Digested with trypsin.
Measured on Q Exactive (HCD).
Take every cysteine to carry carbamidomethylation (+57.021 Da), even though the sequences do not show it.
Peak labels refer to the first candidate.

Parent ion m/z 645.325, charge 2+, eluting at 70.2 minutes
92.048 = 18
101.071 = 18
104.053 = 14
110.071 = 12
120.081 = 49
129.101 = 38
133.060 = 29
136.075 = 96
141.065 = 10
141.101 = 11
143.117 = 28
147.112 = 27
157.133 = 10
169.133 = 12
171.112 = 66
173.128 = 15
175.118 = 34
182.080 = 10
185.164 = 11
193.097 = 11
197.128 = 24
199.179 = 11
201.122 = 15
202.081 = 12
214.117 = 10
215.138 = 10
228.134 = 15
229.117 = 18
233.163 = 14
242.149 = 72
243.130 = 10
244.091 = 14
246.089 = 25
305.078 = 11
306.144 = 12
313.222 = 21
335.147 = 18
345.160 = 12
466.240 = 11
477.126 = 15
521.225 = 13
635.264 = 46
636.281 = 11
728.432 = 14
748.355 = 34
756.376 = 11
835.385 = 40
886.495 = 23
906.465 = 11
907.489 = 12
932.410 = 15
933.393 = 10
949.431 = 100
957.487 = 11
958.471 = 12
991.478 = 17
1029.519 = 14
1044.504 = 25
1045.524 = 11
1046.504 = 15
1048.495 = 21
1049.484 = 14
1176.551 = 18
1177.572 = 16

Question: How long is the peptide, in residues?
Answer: 11 residues.

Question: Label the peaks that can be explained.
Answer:
m/z 175.118: y1
m/z 335.147: y2
m/z 521.225: y3
m/z 635.264: y4
m/z 748.355: y5
m/z 835.385: y6
m/z 949.431: y7
m/z 1048.495: y8
m/z 1176.551: y10
m/z 171.112: b2
m/z 242.149: b3
m/z 932.410: y7-NH3
m/z 143.117: a2
m/z 228.134: int. GAV

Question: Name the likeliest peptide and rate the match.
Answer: LGAVNSINWCR 0.99